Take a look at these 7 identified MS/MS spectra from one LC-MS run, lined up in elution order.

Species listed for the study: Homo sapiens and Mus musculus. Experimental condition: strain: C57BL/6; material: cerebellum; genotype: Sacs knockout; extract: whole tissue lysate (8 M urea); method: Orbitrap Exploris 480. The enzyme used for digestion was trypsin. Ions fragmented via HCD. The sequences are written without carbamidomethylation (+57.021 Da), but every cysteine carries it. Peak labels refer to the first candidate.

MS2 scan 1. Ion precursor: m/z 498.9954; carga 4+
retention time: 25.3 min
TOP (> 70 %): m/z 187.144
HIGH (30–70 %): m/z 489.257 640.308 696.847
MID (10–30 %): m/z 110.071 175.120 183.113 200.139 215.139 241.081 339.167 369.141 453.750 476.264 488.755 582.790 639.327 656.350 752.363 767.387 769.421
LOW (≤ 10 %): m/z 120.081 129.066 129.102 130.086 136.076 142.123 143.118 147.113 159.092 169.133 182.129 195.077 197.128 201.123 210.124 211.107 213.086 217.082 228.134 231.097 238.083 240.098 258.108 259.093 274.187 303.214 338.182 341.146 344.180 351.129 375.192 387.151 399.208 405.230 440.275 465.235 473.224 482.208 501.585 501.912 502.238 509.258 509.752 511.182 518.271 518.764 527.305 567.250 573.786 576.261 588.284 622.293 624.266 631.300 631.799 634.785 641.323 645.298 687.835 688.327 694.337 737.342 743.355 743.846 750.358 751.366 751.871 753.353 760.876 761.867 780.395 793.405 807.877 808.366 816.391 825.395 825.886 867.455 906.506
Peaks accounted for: {"y1 +K": 147.113, "y2 +R": 303.214, "y3 +H": 440.275, "y4 +S": 527.305, "y5 +E": 656.350, "y6 +L": 769.421, "y7++ +H": 453.750, "y8++ +E": 518.271, "y9++ +E": 582.790, "y10++ +D": 640.308, "y11++ +L": 696.847, "y12++ +Q": 760.876, "y13++ +E": 825.395, "b2 +TI": 215.139, "b3 +E": 344.180, "b4 +E": 473.224, "y1-H2O": 129.102, "y1-NH3": 130.086, "y5-NH3": 639.327, "y8-H2O++": 509.258, "y8-NH3++": 509.752, "y9-H2O++": 573.786, "y10-NH3++": 631.799, "y11-H2O++": 687.835, "y11-NH3++": 688.327, "y12-H2O++": 751.871, "y12-NH3++": 752.363, "y13-H2O++": 816.391, "b2-H2O": 197.128, "a2": 187.144, "ES internal": 217.082, "EE-CO internal": 231.097, "EQ-H2O internal": 240.098, "EE-H2O internal": 241.081, "EQ internal": 258.108, "EE internal": 259.093, "EEQ-H2O internal": 369.141, "EEQ internal": 387.151, "DEEH internal": 511.182, "H immonium": 110.071}
Peptide: TIEEQLDEEHLESHRK
Match confidence: 99%
Next best: none found

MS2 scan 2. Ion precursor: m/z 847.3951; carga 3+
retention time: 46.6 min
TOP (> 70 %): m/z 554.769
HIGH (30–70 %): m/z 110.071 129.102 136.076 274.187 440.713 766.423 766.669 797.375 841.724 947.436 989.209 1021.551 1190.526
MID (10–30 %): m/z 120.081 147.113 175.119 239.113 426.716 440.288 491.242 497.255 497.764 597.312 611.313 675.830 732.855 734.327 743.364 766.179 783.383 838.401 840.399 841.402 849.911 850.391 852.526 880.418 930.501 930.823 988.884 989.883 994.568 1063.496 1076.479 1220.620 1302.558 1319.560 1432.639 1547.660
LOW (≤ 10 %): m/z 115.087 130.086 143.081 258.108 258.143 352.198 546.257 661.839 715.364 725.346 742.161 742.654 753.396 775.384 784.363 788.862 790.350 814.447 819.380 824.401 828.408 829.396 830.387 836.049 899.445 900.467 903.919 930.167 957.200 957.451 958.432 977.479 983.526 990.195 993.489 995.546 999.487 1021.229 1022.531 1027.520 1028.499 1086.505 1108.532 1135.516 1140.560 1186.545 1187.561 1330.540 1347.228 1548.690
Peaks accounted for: {"y1 +R": 175.119, "y4 +MAN": 491.242, "y6 +NE": 734.327, "y8 +VN": 947.436, "y9 +E": 1076.479, "y10 +N": 1190.526, "y11 +E": 1319.560, "y12 +I": 1432.639, "y13 +D": 1547.660, "y19++": 1135.516, "b6": 743.364, "b7 +H": 880.418, "b7++": 440.713, "b8 +L": 993.489, "b8++": 497.255, "b9 +D": 1108.532, "b9++": 554.769, "b10++ +I": 611.313, "b11++ +E": 675.830, "b12++ +N": 732.855, "b13++ +E": 797.375, "b15++ +VN": 903.919, "y11-NH3": 1302.558, "b6-H2O": 725.346, "b9-NH3++": 546.257, "b13-NH3++": 788.862, "b14-NH3++": 838.401, "a6": 715.364, "precursor-H2O+++": 841.402, "precursor-NH3+++": 841.724, "H immonium": 110.071}
Peptide: NRINNMHLDIENEVNNEMANR
Match confidence: 99%
Next best: none found

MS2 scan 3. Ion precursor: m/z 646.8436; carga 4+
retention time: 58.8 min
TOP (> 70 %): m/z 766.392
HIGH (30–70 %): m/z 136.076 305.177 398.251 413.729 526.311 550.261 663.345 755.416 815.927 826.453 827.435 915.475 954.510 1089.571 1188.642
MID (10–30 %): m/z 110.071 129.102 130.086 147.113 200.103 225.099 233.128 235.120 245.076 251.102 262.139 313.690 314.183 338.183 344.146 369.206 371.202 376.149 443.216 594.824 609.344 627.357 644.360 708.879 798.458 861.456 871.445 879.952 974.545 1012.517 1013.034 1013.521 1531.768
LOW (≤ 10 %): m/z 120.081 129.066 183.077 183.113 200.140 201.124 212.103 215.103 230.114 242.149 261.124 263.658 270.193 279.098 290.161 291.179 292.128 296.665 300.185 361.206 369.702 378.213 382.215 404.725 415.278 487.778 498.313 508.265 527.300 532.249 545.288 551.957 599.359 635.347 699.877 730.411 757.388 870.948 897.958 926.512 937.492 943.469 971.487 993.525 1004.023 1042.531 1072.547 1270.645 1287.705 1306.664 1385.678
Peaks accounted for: {"y1 +K": 147.113, "y2 +D": 262.139, "y3 +V": 361.206, "y7": 861.456, "y8 +I": 974.545, "y8++": 487.778, "y9 +D": 1089.571, "y9++": 545.288, "y10 +V": 1188.642, "y10++": 594.824, "y11 +V": 1287.705, "y11++": 644.360, "y12++ +E": 708.879, "y13 +D": 1531.768, "y13++": 766.392, "y14++ +V": 815.927, "y15++ +Q": 879.952, "y16++ +A": 915.475, "b2 +RL": 270.193, "b3 +Q": 398.251, "b4 +Q": 526.311, "b4++": 263.658, "b5 +T": 627.357, "b5++": 314.183, "b6 +Q": 755.416, "b6++": 378.213, "b7 +A": 826.453, "b7++": 413.729, "b8 +Q": 954.510, "y1-H2O": 129.102, "y1-NH3": 130.086, "y9-NH3": 1072.547, "y11-H2O++": 635.347, "y12-H2O++": 699.877, "y13-H2O++": 757.388, "y15-H2O++": 870.948, "y15-NH3++": 871.445, "b5-H2O": 609.344, "b5-H2O++": 305.177, "b6-H2O++": 369.206, "b6-NH3++": 369.702, "b7-H2O++": 404.725, "b8-NH3": 937.492, "a4": 498.313, "a5": 599.359, "a7": 798.458, "a8": 926.512, "QA internal": 200.103, "QT-H2O internal": 212.103, "VD internal": 215.103, "QT internal": 230.114, "LQ internal": 242.149, "DE internal": 245.076, "VDE internal": 344.146, "VDEV internal": 443.216}
Peptide: RLQQTQAQVDEVVDIMRVNVDK
Match confidence: 99%
Next best: none found

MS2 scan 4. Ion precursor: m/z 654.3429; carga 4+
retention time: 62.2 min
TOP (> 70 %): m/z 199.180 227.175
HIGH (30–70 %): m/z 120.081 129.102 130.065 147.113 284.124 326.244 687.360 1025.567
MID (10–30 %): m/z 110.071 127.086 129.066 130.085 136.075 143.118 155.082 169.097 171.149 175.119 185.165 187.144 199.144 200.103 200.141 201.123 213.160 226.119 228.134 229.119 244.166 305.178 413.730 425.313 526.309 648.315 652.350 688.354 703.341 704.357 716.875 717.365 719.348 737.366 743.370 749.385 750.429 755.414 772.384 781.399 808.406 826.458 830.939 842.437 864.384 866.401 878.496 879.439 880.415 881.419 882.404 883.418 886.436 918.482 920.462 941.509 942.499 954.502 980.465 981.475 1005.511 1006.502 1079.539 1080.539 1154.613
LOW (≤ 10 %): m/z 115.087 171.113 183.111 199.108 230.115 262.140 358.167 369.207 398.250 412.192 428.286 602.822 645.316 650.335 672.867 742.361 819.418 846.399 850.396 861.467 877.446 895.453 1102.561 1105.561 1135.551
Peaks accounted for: {"y1 +K": 147.113, "y2 +D": 262.140, "y7": 877.446, "y9 +DI": 1105.561, "y10++ +V": 602.822, "y11++ +V": 652.350, "y12++ +E": 716.875, "y13++ +E": 781.399, "y14++ +V": 830.939, "b3 +RLQ": 398.250, "b4 +Q": 526.309, "b6 +TQ": 755.414, "b7 +A": 826.458, "b7++": 413.730, "b8 +Q": 954.502, "y1-H2O": 129.102, "y1-NH3": 130.085, "y13-H2O++": 772.384, "y15-NH3++": 886.436, "b2-NH3++": 127.086, "b5-H2O++": 305.178, "b6-H2O++": 369.207}
Peptide: RLQQTQAQVEEVVDIM(+15.99)RVNVDK
Match confidence: 99%
Next best: none found

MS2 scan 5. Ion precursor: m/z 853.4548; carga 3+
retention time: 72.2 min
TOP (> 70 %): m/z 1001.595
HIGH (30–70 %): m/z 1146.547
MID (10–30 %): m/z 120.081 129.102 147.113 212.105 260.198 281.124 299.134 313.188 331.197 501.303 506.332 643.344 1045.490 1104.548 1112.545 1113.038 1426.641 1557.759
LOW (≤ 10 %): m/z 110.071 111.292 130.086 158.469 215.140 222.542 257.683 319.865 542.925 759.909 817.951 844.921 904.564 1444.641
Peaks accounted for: {"y1 +K": 147.113, "y2 +I": 260.198, "y4 +FV": 506.332, "y8": 904.564, "y9 +P": 1001.595, "y9++": 501.303, "b2 +IT": 215.140, "b9": 1045.490, "b10 +T": 1146.547, "b13 +PNS": 1444.641, "b14 +I": 1557.759, "y1-H2O": 129.102, "y1-NH3": 130.086, "b13-H2O": 1426.641, "PN internal": 212.105, "PNS-H2O internal": 281.124, "PNS internal": 299.134, "PADIVF internal": 643.344, "F immonium": 120.081}
Peptide: ITFPREGDETPNSIPADIVFVIK
Match confidence: 90%
Next best: none found

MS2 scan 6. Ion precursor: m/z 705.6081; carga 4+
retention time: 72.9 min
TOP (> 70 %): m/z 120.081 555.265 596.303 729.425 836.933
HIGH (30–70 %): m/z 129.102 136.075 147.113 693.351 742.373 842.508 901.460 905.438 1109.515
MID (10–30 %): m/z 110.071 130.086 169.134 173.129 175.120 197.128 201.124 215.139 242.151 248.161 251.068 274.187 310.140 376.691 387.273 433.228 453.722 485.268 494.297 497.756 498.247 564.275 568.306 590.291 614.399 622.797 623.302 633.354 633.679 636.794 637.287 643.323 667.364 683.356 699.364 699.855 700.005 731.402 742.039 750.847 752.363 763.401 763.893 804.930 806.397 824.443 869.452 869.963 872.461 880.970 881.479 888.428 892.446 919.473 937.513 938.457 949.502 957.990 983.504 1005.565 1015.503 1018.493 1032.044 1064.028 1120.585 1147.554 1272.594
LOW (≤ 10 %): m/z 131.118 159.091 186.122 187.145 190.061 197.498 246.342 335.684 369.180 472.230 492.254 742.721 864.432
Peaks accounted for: {"y1 +K": 147.113, "y2 +T": 248.161, "y4 +FV": 494.297, "y11++": 699.364, "y12++ +Q": 763.401, "y13++ +F": 836.933, "y14++ +E": 901.460, "y15++ +I": 957.990, "y16++ +D": 1015.503, "y17++ +P": 1064.028, "y18+++ +P": 742.039, "b2 +VP": 197.128, "b6": 596.303, "b7 +P": 693.351, "b9 +PD": 905.438, "b11 +IE": 1147.554, "y1-H2O": 129.102, "y1-NH3": 130.086, "y6-NH3": 752.363, "y6-NH3++": 376.691, "y7-NH3++": 433.228, "y8-H2O++": 498.247, "y11-CH4SO++": 667.364, "y13-CH4SO++": 804.930, "y14-CH4SO++": 869.452, "y14-H2O++": 892.446, "y16-CH4SO++": 983.504, "a2": 169.134, "a6": 568.306, "PPD internal": 310.140, "F immonium": 120.081, "y18+++ iso1": 742.373}
Peptide: VPVGDQPPDIEFQIRDMLM(+15.99)QFVTK
Match confidence: 90%
Next best: VPVGDQPPDIEFQIRDM(+15.99)LMQFVTK (confidence 10%)

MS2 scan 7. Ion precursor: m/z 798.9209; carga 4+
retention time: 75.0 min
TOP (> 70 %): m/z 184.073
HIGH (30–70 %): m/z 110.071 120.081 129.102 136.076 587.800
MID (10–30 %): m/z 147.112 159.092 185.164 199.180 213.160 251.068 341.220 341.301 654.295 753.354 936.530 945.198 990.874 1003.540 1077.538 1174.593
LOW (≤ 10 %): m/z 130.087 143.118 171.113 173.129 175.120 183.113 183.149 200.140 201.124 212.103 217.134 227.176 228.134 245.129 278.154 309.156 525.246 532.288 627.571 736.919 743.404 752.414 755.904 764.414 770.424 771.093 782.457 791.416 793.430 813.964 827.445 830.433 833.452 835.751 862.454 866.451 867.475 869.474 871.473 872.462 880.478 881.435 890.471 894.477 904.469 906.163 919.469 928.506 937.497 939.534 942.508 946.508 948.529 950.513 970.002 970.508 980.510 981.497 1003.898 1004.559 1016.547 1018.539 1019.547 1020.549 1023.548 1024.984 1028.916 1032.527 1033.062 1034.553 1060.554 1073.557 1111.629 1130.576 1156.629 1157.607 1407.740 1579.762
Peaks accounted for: {"y1 +K": 147.112, "y4 +ACF": 525.246, "y5 +E": 654.295, "y6 +V": 753.354, "y7 +L": 866.451, "y9 +PN": 1077.538, "y10 +P": 1174.593, "y10++": 587.800, "y17++": 1032.527, "b2 +IV": 213.160, "b3 +Q": 341.220, "b9": 869.474, "b10 +F": 1016.547, "b15++": 813.964, "y1-H2O": 129.102, "y1-NH3": 130.087, "b11-H2O": 1111.629, "a2": 185.164, "PPN internal": 309.156, "F immonium": 120.081}
Peptide: IVQVTAADAFLDLIRNMFPPNLVEACFK
Match confidence: 90%
Next best: none found